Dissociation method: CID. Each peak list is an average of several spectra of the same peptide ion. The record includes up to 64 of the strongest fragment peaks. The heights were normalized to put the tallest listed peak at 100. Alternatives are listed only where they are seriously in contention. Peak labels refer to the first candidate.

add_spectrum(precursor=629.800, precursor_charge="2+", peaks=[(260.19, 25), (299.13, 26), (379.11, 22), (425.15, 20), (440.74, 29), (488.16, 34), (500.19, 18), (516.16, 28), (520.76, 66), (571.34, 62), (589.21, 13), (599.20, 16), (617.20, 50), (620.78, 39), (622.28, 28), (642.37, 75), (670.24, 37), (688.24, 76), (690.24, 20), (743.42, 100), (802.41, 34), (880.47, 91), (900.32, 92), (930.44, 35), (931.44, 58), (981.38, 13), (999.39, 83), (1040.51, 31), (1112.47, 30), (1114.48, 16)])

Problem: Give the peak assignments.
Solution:
260.19 y2
379.11 b3
440.74 y8²⁺
488.16 a4
516.16 b4
520.76 y9²⁺
571.34 y5
589.21 a5
599.20 b5-H2O
617.20 b5
620.78 prec-H2O²⁺
642.37 y6
670.24 b6-H2O
688.24 b6
743.42 y7
880.47 y8
900.32 b8
981.38 b9-H2O
999.39 b9
1040.51 y9
1112.47 b10

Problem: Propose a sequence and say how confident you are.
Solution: SMC(+57.02)HTAPDVLK
Confidence: 0.99

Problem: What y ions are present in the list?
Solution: y2, y5, y6, y7, y8 and y9.

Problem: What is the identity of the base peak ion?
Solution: The m/z 743.42 peak is y7, meaning the last 7 residues (TAPDVLK), charge 1+.

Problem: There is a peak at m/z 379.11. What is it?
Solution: m/z 379.11 is identified as b3, representing the first 3 residues (SMC), charge 1+.

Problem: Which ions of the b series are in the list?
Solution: b3, b4, b5, b6, b8, b9 and b10.